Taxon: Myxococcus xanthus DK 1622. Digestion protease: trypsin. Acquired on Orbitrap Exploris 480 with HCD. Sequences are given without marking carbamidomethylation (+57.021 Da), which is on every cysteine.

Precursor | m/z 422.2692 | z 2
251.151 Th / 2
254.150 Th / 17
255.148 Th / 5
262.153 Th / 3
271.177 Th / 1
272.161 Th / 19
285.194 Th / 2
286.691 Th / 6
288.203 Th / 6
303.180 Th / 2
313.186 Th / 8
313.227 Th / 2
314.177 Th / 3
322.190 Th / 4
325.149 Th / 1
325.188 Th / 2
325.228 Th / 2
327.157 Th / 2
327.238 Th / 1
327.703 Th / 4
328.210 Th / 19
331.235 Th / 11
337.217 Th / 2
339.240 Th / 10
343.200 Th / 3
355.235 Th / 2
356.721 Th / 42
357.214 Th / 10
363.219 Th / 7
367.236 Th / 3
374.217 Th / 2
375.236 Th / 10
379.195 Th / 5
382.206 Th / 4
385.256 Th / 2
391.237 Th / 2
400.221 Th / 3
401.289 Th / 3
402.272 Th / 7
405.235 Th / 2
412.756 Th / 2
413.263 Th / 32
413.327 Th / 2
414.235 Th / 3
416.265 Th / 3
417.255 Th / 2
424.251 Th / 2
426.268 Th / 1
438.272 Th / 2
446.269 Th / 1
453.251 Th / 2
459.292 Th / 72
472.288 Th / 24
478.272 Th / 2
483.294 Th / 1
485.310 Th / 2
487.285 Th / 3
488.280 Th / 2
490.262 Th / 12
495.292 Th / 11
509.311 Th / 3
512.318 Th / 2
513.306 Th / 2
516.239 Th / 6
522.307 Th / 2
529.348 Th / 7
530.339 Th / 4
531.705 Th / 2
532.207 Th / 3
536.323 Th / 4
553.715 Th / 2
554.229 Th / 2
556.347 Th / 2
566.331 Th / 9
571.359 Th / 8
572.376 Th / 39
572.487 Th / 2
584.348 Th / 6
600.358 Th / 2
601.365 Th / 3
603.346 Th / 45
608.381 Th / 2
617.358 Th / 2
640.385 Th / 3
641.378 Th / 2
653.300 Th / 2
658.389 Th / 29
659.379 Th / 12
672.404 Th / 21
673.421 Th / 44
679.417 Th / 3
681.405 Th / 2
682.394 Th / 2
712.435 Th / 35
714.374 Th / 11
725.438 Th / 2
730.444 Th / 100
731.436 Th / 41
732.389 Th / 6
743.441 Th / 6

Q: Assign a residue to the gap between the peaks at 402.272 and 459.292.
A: The spacing comes out at 57.020. That corresponds to glycine (G), residue mass 57.021.

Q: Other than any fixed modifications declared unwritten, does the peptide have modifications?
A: No reportable modification.

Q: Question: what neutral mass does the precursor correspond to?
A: M = (m/z − 1.00728) × 2 = 842.524 Da.

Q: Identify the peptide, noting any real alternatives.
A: LGTLGALAK
Probability: 0.99
Alternatives: none in contention

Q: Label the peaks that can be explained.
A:
b3-H2O	254.150
b3	272.161
y6^2+	286.691
GALA internal	313.186
y7-H2O^2+	328.210
y3	331.235
y7^2+	337.217
TLGA internal	343.200
LGAL internal	355.235
y8-H2O^2+	356.721
y8-NH3^2+	357.214
b4-H2O	367.236
y4	402.272
p-H2O^2+	413.263
b5-H2O	424.251
y5	459.292
a6	485.310
b6-H2O	495.292
b6	513.306
y6	572.376
b7-H2O	608.381
y7	673.421
b8-H2O	679.417
y8-H2O	712.435
y8	730.444